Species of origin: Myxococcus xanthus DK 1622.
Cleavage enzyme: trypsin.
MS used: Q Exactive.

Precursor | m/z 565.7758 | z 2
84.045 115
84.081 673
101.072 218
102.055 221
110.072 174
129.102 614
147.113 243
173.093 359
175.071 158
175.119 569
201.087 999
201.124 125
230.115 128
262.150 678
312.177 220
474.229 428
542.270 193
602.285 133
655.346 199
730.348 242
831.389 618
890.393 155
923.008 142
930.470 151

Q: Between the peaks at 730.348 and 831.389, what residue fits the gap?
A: The residue matching the gap of 101.041 is threonine (T), residue mass 101.048.

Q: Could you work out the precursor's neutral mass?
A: The value is 1129.537 Da, the product of (m/z − 1.00728) and 2.

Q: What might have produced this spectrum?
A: {"AEVTQQPDSR": "firm"}

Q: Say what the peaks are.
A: 175.12 y(1) +R, 262.15 y(2) +S, 474.23 y(4) +PD, 602.29 y(5) +Q, 730.35 y(6) +Q, 831.39 y(7) +T, 930.47 y(8) +V, 201.09 b(2) +AE, 173.09 a(2), 201.12 internal VT, 230.12 internal TQ, 84.05 imm E-H2O, 101.07 imm Q, 102.06 imm E